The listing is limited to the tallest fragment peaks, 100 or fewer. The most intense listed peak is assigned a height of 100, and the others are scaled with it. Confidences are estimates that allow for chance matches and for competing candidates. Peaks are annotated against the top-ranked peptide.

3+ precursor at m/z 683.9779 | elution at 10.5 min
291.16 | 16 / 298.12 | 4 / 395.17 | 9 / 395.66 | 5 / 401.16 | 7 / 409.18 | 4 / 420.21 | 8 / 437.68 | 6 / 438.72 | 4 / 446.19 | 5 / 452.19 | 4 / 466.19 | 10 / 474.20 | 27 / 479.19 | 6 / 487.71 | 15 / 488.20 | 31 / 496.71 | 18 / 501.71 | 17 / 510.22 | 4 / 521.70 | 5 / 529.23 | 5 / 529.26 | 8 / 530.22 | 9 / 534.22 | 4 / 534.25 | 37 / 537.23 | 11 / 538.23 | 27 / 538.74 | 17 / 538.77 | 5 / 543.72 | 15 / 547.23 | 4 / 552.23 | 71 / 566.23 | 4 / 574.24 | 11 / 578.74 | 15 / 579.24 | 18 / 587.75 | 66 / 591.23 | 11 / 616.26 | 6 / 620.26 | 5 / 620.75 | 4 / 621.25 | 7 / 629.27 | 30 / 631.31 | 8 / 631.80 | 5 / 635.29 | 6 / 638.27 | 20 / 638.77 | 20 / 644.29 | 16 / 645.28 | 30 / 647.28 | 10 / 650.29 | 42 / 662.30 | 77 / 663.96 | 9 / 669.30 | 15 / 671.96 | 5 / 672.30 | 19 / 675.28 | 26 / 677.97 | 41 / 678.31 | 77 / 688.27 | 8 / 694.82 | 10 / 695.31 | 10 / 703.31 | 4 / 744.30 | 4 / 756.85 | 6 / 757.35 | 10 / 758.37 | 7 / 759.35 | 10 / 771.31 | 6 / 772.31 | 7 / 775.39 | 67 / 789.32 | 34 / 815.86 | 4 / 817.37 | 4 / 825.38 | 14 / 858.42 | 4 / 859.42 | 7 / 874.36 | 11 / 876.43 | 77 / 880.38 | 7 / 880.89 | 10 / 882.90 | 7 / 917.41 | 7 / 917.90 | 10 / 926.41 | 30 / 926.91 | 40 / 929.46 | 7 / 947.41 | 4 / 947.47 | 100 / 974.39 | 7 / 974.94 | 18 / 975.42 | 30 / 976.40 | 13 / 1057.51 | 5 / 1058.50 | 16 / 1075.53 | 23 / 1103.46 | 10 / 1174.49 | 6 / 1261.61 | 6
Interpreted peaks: y3 291.16; b7++ 395.17; b4 401.16; y4 420.21; y8++ 438.72; b8-H2O++ 479.19; b8++ 488.20; y10-H2O++ 529.26; y5 534.25; b9-NH3++ 543.72; b9++ 552.23; b10-H2O++ 578.74; b10-H2O++ isotope 579.24; b10++ 587.75; b11-H2O++ 629.27; y11++ 631.31; b11++ 638.27; b11++ isotope 638.77; y6-H2O 644.29; y6-NH3 645.28; a6 647.28; y17+++ 650.29; y6 662.30; b6 675.28; prec-H2O+++ 677.97; prec-NH3+++ 678.31; int. PSDHHN 688.27; b12++ 694.82; b12++ isotope 695.31; y13++ 756.85; y13++ isotope 757.35; y7-NH3 758.37; b7-H2O 771.31; y7 775.39; b7 789.32; b14++ 815.86; y14++ 825.38; y8-H2O 858.42; y8 876.43; b15++ 880.38; b15++ isotope 880.89; y15++ 882.90; y16-H2O++ 917.41; y16-NH3++ 917.90; y16++ 926.41; y16++ isotope 926.91; y9-H2O 929.46; y9 947.47; y17++ 974.94; y10-H2O 1057.51; y10-NH3 1058.50; y10 1075.53; b9 1103.46; b10 1174.49; y11 1261.61
Candidate: TPSDHHNWQATLQNESGK
Confidence in the match: 99%
Modified residues: none; Calculated mass: 2048.9300 Da; Precursor error: -8.8 ppm; Intensity explained: 75%; Cleavages seen: 15 of 17; Order not shown by the fragments: S16-K18

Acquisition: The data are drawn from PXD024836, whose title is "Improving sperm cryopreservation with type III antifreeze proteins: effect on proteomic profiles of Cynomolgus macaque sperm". The sample: organism: Macaca fascicularis; material: sperm. Protease for the digest: trypsin. The data come from timsTOF Pro.